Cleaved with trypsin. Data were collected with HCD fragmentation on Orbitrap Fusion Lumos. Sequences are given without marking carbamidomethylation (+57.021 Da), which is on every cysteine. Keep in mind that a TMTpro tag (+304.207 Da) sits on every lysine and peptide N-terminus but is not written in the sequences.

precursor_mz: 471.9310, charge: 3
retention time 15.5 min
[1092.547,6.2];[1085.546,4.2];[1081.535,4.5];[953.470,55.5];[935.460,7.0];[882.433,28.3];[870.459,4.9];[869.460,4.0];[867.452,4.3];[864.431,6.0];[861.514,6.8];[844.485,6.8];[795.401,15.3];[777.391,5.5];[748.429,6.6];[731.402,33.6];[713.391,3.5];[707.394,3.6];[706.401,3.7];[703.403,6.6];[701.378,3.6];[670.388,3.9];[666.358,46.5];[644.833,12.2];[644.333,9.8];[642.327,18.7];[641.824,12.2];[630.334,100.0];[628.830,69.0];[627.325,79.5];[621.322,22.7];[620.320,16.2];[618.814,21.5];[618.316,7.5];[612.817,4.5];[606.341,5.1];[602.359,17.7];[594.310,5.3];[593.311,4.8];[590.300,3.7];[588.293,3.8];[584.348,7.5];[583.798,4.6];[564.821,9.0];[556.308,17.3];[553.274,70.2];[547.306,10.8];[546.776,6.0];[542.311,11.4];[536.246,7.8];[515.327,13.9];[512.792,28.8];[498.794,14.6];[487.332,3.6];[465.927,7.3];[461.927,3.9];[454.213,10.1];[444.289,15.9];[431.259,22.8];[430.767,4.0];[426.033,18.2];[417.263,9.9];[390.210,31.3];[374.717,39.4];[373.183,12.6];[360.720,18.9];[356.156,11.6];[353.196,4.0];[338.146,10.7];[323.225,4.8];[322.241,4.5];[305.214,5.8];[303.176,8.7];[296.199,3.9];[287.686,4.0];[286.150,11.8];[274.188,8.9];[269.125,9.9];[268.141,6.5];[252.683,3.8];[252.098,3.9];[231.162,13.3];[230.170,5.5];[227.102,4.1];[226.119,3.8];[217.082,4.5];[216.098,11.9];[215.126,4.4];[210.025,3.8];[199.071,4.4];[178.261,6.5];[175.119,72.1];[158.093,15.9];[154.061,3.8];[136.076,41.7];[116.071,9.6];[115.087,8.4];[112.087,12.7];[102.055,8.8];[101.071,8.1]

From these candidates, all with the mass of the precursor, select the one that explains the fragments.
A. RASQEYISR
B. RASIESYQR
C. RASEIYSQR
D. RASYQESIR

Best fit: C

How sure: 0.99
Fragment annotation: 101.071 -> imm(Q), 102.055 -> imm(E), 112.087 -> imm(R-NH3), 136.076 -> imm(Y), 158.093 -> y1-NH3+, 175.119 -> y1+, 199.071 -> internal-SE-H2O, 216.098 -> internal-SQ, 217.082 -> internal-SE, 231.162 -> b1++, 286.150 -> y2-NH3+, 303.176 -> y2+, 305.214 -> intact tag, 373.183 -> y3-NH3+, 374.717 -> b4++, 390.210 -> y3+, 431.259 -> b5++, 465.927 -> precursor-H2O+++, 512.792 -> b6++, 515.327 -> b2-NH3+, 536.246 -> y4-NH3+, 547.306 -> b7-H2O++, 553.274 -> y4+, 556.308 -> b7++, 602.359 -> b3-NH3+, 666.358 -> y5+, 707.394 -> precursor++, 731.402 -> b4-NH3+, 748.429 -> b4+, 777.391 -> y6-H2O+, 795.401 -> y6+, 844.485 -> b5-NH3+, 861.514 -> b5+, 864.431 -> y7-H2O+, 882.433 -> y7+, 935.460 -> y8-H2O+, 953.470 -> y8+